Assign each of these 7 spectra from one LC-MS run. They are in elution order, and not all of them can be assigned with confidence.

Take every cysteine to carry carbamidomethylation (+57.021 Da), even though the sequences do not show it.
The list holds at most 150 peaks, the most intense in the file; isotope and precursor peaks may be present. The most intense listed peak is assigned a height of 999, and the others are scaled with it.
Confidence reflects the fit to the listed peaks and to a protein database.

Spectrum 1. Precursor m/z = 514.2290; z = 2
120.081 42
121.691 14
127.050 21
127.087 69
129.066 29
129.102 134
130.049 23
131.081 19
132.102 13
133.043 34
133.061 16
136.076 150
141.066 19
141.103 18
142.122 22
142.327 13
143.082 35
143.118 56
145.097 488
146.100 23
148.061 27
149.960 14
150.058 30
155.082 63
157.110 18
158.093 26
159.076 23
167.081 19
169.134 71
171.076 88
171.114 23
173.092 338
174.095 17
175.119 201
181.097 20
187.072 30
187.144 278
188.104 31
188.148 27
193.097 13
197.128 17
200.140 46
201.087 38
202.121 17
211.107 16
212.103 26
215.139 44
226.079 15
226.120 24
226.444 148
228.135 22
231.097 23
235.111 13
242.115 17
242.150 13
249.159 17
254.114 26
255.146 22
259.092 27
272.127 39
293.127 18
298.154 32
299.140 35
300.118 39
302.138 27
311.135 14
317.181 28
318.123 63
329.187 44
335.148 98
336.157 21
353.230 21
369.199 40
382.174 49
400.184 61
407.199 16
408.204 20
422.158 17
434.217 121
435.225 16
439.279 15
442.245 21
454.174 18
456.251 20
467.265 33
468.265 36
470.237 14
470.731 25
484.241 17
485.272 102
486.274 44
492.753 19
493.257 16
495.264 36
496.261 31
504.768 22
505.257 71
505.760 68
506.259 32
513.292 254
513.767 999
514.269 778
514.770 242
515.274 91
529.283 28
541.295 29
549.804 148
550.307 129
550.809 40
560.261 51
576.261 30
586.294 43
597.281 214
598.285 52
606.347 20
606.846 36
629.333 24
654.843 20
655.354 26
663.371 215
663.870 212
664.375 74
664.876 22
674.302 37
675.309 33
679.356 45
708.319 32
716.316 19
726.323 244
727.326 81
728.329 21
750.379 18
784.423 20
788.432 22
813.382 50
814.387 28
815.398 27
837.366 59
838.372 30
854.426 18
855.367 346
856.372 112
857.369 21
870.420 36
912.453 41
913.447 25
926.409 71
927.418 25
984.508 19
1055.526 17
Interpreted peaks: 175.119: y1 +R, 335.148: y2 +C, 434.217: y3 +V, 597.281: y4 +Y, 299.140: y4²⁺, 726.323: y5 +E, 855.367: y6 +E, 926.409: y7 +A, 173.092: b2 +TA, 302.138: b3 +E, 157.110: y1-H2O, 158.093: y1-NH3, 318.123: y2-NH3, 708.319: y5-H2O, 155.082: b2-H2O, 145.097: a2, 201.087: internal AE, 231.097: internal EE-CO, 259.092: internal EE, 422.158: internal EEY, 133.043: immonium C(cam), 136.076: immonium Y, 146.100: a2 M+1, 174.095: b2 M+1, 598.285: y4 M+1, 727.326: y5 M+1, 728.329: y5 M+2, 856.372: y6 M+1, 857.369: y6 M+2, 927.418: y7 M+1
ID: TAEEYVCR
Est. probability: 0.99
Molecular formula: C42H66N12O16S
From protein: Protein-glutamine gamma-glutamyltransferase 2 (TGM2, P21980)
Location: 499-506

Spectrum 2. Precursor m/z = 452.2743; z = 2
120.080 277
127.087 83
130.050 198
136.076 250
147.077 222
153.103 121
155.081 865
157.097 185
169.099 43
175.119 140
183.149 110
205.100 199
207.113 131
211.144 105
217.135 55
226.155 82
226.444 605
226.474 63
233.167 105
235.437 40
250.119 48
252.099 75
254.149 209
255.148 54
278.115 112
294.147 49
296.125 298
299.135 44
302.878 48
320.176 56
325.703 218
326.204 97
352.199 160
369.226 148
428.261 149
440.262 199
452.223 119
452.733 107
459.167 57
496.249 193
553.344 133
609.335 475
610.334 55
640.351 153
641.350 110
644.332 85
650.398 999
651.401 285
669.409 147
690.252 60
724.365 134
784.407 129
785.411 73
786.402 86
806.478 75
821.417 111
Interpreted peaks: 175.119: y1 +R, 369.226: y3 +PP, 440.262: y4 +A, 553.344: y5 +L, 650.398: y6 +P, 325.703: y6²⁺, 155.081: b2 +PG, 254.149: b3 +V, 255.148: y2-NH3, 352.199: y3-NH3, 127.087: a2, 226.155: a3, 326.204: y6²⁺ M+1, 651.401: y6 M+1
ID: PGVPLAPPR
Est. probability: 0.99
Molecular formula: C42H70N12O10
From protein: Laminin subunit beta-2 (LAMB2, P55268)
Location: 187-195

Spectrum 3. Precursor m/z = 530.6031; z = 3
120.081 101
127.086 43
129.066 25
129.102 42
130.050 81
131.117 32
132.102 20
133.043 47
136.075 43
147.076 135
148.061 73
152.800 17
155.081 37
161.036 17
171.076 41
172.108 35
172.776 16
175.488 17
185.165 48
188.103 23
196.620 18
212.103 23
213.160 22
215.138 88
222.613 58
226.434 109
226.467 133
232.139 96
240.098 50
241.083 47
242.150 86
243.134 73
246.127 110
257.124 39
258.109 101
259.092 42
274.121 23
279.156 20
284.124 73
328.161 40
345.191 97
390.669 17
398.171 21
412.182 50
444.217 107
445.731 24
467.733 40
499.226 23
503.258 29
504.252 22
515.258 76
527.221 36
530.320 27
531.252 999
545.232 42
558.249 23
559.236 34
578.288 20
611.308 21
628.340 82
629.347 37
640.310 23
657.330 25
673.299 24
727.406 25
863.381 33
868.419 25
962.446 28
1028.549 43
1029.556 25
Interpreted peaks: 232.139: y2 +GR, 444.217: y4 +PN[+0.9840], 222.613: y4²⁺, 515.258: y5 +A, 628.340: y6 +L, 727.406: y7 +V, 1028.549: y10 +PGF, 274.121: b2 +CI, 863.381: b7, 962.446: b8 +V, 611.308: y6-NH3, 133.043: a1, 246.127: a2, 284.124: internal APN[+0.9840], 120.081: immonium F, 629.347: y6 M+1, 1029.556: y10 M+1
ID: CICKPGFVLAPN[+0.9840]GR
Est. probability: 0.98
Molecular formula: C69H112N20O19S2
From protein: Fibrillin-2 (FBN2, P35556)
Location: 641-654

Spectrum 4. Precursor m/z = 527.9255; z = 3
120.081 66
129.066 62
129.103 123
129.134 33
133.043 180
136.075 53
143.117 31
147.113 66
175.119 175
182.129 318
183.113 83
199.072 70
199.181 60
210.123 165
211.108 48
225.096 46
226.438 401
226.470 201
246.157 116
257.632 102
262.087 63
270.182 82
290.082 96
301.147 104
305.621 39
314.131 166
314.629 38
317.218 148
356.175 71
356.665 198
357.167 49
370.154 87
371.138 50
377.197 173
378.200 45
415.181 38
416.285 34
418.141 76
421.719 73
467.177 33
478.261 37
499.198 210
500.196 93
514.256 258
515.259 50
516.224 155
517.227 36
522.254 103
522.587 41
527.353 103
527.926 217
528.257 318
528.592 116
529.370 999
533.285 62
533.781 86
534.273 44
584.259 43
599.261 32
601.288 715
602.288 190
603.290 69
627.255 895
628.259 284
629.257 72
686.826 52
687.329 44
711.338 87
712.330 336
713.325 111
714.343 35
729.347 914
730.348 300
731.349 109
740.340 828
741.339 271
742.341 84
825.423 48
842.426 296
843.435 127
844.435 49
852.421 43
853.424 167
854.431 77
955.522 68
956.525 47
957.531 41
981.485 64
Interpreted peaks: 175.119: y1 +R, 246.157: y2 +A, 377.197: y3 +M, 514.256: y4 +H, 257.632: y4²⁺, 601.288: y5 +S, 301.147: y5²⁺, 729.347: y6 +Q, 842.426: y7 +I, 421.719: y7²⁺, 955.522: y8 +L, 478.261: y8²⁺, 499.198: b4, 627.255: b5 +Q, 740.340: b6 +L, 853.424: b7 +I, 981.485: b8 +Q, 584.259: y5-NH3, 711.338: y6-H2O, 356.175: y6-H2O²⁺, 356.665: y6-NH3²⁺, 533.285: y9-H2O²⁺, 533.781: y9-NH3²⁺, 210.123: b2-H2O, 211.108: b2-NH3, 370.154: b3-H2O, 371.138: b3-NH3, 599.261: a5, 522.254: p-NH3³⁺, 527.926: p³⁺, 133.043: immonium C(cam), 357.167: y6-NH3²⁺ M+1, 378.200: y3 M+1, 515.259: y4 M+1, 522.587: p-NH3³⁺ M+1, 528.257: p³⁺ M+1, 528.592: p³⁺ M+2, 602.288: y5 M+1, 603.290: y5 M+2, 628.259: b5 M+1, 629.257: b5 M+2, 730.348: y6 M+1, 731.349: y6 M+2, 741.339: b6 M+1, 742.341: b6 M+2, 843.435: y7 M+1, 844.435: y7 M+2, 854.431: b7 M+1, 956.525: y8 M+1, 957.531: y8 M+2
ID: QVCE[-18.0106]QLIQSHMAR
Est. probability: 0.70

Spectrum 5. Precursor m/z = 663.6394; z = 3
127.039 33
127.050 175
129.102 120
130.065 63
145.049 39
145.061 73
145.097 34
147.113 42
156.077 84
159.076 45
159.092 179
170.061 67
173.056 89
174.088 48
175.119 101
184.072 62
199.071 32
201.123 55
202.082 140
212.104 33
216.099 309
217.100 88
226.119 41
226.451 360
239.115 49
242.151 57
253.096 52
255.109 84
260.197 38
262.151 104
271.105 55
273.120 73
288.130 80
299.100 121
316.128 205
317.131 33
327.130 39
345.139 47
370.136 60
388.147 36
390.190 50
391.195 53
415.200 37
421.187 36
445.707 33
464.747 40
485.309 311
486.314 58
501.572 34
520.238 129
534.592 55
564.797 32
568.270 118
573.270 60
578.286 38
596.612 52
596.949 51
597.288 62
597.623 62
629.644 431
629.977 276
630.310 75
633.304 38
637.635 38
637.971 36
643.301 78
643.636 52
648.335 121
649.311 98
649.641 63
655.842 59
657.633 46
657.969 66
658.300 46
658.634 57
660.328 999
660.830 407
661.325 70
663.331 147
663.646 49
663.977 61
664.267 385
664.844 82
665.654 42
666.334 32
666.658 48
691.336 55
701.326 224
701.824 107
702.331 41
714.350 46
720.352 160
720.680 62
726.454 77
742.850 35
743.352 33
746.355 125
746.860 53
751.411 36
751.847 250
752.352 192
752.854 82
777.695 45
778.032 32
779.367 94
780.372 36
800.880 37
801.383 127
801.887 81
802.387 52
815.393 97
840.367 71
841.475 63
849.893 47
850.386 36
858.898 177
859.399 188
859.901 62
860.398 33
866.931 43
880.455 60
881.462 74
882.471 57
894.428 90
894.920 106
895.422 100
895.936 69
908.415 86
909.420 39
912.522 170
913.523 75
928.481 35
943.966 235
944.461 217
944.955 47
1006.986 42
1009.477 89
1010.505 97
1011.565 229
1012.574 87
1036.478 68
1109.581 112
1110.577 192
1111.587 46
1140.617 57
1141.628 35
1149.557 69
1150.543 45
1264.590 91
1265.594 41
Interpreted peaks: 175.119: y1 +R, 262.151: y2 +S, 391.195: y3 +E, 520.238: y4 +E, 648.335: y5 +K, 779.367: y6 +M, 390.190: y6²⁺, 908.415: y7 +E, 1036.478: y8 +Q, 1149.557: y9 +L, 1264.590: y10 +D, 701.326: y11²⁺ +H, 751.847: y12²⁺ +T, 801.383: y13²⁺ +V, 858.898: y14²⁺ +D, 894.428: y15²⁺ +A, 596.612: y15³⁺, 202.082: b2 +[+43.0058]-GT, 273.120: b3 +A, 388.147: b4 +D, 445.707: y7-H2O²⁺, 742.850: y12-H2O²⁺, 849.893: y14-H2O²⁺, 184.072: b2-H2O, 255.109: b3-H2O, 370.136: b4-H2O, 174.088: a2, 657.633: p-H2O³⁺, 657.969: p-NH3³⁺, 596.949: y15³⁺ M+1, 597.288: y15³⁺ M+2, 597.623: y15³⁺ M+3, 658.300: p-NH3³⁺ M+1, 658.634: p-NH3³⁺ M+2, 701.824: y11²⁺ M+1, 702.331: y11²⁺ M+2, 743.352: y12-H2O²⁺ M+1, 752.352: y12²⁺ M+1, 752.854: y12²⁺ M+2, 780.372: y6 M+1, 801.887: y13²⁺ M+1, 802.387: y13²⁺ M+2, 859.399: y14²⁺ M+1, 859.901: y14²⁺ M+2, 860.398: y14²⁺ M+3, 909.420: y7 M+1, 1265.594: y10 M+1
ID: [+43.0058]-GTADVTHDLQEMKEESR
Est. probability: 0.80

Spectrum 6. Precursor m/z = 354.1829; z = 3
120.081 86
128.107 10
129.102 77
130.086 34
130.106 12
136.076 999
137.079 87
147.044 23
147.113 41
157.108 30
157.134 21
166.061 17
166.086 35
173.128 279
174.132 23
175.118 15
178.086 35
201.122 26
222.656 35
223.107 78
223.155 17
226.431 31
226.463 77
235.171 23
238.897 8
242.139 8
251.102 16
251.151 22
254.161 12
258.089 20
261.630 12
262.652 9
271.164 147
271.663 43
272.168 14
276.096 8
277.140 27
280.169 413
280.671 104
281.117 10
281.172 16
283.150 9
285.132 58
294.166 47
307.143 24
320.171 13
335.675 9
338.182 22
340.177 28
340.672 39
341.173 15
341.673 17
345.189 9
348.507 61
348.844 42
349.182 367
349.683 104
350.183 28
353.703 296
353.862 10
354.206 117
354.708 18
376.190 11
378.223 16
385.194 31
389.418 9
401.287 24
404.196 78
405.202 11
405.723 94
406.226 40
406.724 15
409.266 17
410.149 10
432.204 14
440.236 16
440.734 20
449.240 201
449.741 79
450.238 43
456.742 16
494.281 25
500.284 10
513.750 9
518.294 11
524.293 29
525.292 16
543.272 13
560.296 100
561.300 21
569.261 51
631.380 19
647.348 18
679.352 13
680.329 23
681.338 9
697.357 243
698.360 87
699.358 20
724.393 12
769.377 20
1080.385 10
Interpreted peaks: 147.113: y1 +K, 307.143: y2 +C, 404.196: y3 +P, 560.296: y4 +R, 697.357: y5 +H, 349.182: y5²⁺, 405.723: y6²⁺ +I, 449.240: y7²⁺ +S, 251.102: b2 +YS, 129.102: y1-H2O, 130.086: y1-NH3, 543.272: y4-NH3, 680.329: y5-NH3, 440.236: y7-H2O²⁺, 320.171: b5-H2O²⁺, 223.107: a2, 348.507: p-NH3³⁺, 173.128: internal SI-CO, 201.122: internal SI, 223.155: internal IH-CO, 251.151: internal IH, 254.161: internal RP, 258.089: internal PC, 294.166: internal HR, 338.182: internal SIH, 494.281: internal SIHR, 136.076: immonium Y, 130.106: y1-H2O M+1, 137.079: immonium Y M+1, 174.132: internal SI-CO M+1, 348.844: p-NH3³⁺ M+1, 349.683: y5²⁺ M+1, 350.183: y5²⁺ M+2, 405.202: y3 M+1, 406.226: y6²⁺ M+1, 406.724: y6²⁺ M+2, 449.741: y7²⁺ M+1, 450.238: y7²⁺ M+2, 561.300: y4 M+1, 681.338: y5-NH3 M+1, 698.360: y5 M+1, 699.358: y5 M+2
ID: YSIHRPCK
Est. probability: 0.99
Molecular formula: C46H73N15O12S
From protein: Microfibrillar-associated protein 2 (MFAP2, P55001)
Location: 108-115

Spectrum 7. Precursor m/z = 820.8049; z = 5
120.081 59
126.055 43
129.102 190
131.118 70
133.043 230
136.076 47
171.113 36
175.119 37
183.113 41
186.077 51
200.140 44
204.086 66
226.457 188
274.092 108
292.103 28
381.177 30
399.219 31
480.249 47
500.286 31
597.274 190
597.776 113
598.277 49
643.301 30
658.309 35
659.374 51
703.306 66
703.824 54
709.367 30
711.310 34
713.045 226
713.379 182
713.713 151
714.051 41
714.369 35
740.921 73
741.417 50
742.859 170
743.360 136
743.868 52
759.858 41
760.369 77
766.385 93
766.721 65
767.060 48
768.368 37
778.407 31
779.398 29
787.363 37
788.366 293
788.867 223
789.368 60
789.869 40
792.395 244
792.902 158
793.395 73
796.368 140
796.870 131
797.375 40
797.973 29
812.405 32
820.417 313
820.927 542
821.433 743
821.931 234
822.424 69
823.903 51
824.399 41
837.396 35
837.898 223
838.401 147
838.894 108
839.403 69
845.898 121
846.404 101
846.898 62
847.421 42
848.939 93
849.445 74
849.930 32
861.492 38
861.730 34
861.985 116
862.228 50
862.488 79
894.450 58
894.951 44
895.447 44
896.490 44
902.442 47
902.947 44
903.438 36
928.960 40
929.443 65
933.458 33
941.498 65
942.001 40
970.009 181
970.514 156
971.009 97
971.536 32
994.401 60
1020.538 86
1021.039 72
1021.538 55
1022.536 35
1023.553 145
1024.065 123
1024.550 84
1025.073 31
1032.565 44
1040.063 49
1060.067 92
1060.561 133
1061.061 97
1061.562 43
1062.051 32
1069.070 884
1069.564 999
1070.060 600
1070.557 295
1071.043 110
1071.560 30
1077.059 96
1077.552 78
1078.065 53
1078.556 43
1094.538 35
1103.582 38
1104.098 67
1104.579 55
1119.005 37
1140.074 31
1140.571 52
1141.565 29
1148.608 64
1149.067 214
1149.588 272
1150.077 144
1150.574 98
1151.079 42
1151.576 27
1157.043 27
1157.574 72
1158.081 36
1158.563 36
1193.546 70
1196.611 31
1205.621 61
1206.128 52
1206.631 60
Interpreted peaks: 175.119: y1 +R, 740.921: y12²⁺, 861.492: y14²⁺ +QL, 941.498: y15²⁺ +C, 970.009: y16²⁺ +G, 1020.538: y17²⁺ +T, 1069.070: y18²⁺ +P, 713.045: y18³⁺, 1149.067: y19²⁺ +C, 766.385: y19³⁺, 1205.621: y20²⁺ +L, 200.140: b2 +KA, 1193.546: b12, 597.274: b12²⁺, 711.310: b14²⁺ +P[+15.9949]D, 796.368: b16²⁺ +LG, 845.898: b17²⁺ +V, 902.442: b18²⁺ +L, 1060.067: y18-H2O²⁺, 1060.561: y18-NH3²⁺, 1140.074: y19-H2O²⁺, 1140.571: y19-NH3²⁺, 1196.611: y20-H2O²⁺, 183.113: b2-NH3, 787.363: b16-H2O²⁺, 837.396: b17-NH3²⁺, 133.043: immonium C(cam), 597.776: b12²⁺ M+1, 598.277: b12²⁺ M+2, 713.379: y18³⁺ M+1, 713.713: y18³⁺ M+2, 714.051: y18³⁺ M+3, 741.417: y12²⁺ M+1, 766.721: y19³⁺ M+1, 767.060: y19³⁺ M+2, 796.870: b16²⁺ M+1, 797.375: b16²⁺ M+2, 846.404: b17²⁺ M+1, 846.898: b17²⁺ M+2, 902.947: b18²⁺ M+1, 942.001: y15²⁺ M+1, 970.514: y16²⁺ M+1, 971.009: y16²⁺ M+2, 1021.039: y17²⁺ M+1, 1021.538: y17²⁺ M+2, 1061.061: y18-NH3²⁺ M+1, 1061.562: y18-NH3²⁺ M+2, 1069.564: y18²⁺ M+1, 1070.060: y18²⁺ M+2, 1070.557: y18²⁺ M+3, 1206.128: y20²⁺ M+1, 1206.631: y20²⁺ M+2
ID: KAPDAGGCLHADP[+15.9949]DLGVLCPTGCQLQEALLQQERPIR
Est. probability: 0.30

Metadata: Source organism: Homo sapiens. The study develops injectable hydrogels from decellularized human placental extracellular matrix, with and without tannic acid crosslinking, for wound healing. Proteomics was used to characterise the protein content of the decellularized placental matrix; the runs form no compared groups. Sample conditions: material: decellularized placental extracellular matrix. Proteins were proteolysed with trypsin. Instrument = Orbitrap Exploris 480.